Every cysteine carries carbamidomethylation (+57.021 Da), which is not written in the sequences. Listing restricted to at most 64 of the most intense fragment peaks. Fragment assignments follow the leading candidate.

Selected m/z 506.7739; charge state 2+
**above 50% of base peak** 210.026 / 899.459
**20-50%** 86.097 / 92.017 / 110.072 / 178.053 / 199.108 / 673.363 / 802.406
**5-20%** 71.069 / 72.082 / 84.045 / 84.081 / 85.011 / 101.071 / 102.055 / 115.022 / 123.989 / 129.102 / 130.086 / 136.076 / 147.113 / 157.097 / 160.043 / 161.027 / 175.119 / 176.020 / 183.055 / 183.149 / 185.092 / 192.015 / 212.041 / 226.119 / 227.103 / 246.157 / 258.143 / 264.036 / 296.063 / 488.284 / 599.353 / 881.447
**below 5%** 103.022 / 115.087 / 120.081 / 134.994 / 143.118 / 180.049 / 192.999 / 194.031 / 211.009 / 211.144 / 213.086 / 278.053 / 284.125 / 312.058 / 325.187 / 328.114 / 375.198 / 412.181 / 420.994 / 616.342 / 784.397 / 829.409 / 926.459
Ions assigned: imm E-H2O = 84.045, imm L/I = 86.097, imm Q = 101.071, imm E = 102.055, y1+ = 175.119, a2+ = 183.149, b2+ = 211.144, y2+ = 246.157, int(PEG) = 284.125, y3+ = 375.198, int(PEGQ) = 412.181, y4+ = 488.284, y5+ = 616.342, y6+ = 673.363, y7-H2O+ = 784.397, y7+ = 802.406, y8-H2O+ = 881.447, y8+ = 899.459
Suggested sequence: IPEGQLEAR (99%)
Calculated monoisotopic mass: 1011.5349 Da | Error: -1.6 ppm | Share of listed intensity explained: 37% | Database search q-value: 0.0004 | Protein's organism: Homo sapiens | Measured neutral mass: 1011.533 Da | Cleavage: one end was not made by the enzyme | Order not shown by the fragments: none

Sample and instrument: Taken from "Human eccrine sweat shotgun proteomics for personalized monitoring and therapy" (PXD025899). In terms of species, the sample is from Homo sapiens. Sample details: material: eccrine sweat; clinical group: healthy. The protease here was trypsin. Run on Q Exactive Plus. Processing: isotope clusters collapsed and converted to charge 1; other peaks left as measured.